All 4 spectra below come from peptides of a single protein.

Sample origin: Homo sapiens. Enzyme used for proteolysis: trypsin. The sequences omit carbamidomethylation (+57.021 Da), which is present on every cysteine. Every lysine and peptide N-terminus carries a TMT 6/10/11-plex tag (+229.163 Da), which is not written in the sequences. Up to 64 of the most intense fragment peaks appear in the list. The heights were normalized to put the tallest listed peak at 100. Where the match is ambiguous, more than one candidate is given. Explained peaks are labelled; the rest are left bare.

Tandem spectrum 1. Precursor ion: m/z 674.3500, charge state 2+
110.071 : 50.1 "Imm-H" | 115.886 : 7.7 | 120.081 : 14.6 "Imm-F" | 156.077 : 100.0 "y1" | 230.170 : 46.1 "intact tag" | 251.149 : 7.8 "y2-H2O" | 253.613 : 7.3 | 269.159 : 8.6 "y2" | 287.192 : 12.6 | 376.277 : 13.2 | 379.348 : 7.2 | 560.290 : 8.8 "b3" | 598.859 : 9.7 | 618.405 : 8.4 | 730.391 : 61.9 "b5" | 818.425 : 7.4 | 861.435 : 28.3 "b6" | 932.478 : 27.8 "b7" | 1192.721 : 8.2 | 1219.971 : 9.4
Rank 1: NESLGMAFLH [very high]

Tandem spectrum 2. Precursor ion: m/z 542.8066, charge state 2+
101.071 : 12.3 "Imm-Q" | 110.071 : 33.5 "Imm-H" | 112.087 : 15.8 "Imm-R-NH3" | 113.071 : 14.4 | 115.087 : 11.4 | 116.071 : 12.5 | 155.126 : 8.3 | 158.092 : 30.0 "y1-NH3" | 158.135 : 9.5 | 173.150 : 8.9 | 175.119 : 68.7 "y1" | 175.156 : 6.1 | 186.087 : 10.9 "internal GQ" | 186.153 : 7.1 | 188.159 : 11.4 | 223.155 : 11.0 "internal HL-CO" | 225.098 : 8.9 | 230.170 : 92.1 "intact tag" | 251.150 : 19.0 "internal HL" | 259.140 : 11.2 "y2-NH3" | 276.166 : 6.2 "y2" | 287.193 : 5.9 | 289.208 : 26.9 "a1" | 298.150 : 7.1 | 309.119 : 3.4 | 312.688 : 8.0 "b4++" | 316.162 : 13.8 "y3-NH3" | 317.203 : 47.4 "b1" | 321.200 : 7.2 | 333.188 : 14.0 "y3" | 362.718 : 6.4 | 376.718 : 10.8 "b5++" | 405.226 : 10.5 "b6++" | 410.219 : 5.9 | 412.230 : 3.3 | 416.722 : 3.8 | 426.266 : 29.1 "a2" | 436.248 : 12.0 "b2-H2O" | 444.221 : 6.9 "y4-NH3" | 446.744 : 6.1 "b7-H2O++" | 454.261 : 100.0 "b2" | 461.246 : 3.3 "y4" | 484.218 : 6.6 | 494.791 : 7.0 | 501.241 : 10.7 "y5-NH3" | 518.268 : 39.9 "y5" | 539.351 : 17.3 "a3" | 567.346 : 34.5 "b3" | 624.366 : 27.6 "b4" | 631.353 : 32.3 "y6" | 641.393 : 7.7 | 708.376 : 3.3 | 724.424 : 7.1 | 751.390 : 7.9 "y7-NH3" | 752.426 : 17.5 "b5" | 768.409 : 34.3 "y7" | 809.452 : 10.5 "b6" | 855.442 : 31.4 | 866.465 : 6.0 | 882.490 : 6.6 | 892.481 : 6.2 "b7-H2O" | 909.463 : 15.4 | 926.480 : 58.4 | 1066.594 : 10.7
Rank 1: SHLGQGTR [very high]

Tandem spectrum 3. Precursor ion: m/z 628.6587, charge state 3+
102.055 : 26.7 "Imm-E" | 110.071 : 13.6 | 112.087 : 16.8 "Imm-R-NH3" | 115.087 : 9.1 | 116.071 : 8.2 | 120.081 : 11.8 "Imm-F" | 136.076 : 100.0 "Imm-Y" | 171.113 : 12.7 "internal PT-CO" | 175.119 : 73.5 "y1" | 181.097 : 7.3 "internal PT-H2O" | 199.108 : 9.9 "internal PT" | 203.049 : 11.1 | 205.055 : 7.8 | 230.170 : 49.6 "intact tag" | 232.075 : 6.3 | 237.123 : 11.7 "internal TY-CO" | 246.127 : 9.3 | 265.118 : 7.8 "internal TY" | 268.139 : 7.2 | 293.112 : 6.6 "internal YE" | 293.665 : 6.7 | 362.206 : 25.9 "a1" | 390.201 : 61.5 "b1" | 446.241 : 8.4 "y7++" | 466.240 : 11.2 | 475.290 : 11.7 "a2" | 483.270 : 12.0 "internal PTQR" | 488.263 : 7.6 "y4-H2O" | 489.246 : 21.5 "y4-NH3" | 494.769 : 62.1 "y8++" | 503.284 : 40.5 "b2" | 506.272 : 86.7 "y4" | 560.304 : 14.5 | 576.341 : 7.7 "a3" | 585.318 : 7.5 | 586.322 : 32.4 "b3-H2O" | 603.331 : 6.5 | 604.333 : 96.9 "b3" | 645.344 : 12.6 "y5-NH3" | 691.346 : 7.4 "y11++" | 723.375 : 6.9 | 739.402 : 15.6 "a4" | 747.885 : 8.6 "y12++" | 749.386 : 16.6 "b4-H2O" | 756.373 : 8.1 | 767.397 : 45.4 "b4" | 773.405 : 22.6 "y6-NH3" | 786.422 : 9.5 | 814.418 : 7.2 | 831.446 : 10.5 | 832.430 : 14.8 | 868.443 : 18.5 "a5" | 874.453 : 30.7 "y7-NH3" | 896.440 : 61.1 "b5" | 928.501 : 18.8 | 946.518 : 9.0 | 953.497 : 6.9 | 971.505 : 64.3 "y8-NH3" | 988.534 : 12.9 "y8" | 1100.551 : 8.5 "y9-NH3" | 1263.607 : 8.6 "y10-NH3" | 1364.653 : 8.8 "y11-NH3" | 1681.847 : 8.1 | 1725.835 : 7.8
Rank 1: CLTYEPTQRPSFR [very high]

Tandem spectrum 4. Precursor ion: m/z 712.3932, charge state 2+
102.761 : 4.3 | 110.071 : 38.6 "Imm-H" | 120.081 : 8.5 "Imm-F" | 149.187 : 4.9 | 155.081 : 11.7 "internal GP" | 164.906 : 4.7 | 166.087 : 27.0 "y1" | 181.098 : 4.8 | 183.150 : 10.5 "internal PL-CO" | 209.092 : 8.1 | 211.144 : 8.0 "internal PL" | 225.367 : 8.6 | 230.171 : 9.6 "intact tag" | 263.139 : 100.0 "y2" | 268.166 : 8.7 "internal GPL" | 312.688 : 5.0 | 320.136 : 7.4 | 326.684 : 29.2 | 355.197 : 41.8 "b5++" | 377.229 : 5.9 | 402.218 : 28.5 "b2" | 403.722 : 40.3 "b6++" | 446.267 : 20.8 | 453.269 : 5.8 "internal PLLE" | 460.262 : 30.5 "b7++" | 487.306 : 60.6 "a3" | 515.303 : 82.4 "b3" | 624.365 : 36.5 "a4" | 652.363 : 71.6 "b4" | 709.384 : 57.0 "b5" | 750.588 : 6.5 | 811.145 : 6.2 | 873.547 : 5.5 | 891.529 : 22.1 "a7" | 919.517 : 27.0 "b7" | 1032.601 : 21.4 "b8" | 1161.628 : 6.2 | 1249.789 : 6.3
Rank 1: DGIHGPLLEPF [very high]

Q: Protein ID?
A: Non-receptor tyrosine-protein kinase TYK2 (TYK2, P29597).

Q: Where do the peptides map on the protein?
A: NESLGMAFLH (181-190), DGIHGPLLEPF (449-459), SHLGQGTR (593-600), CLTYEPTQRPSFR (848-860).

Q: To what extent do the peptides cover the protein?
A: Sequence coverage is 4% (42 of 1187 residues).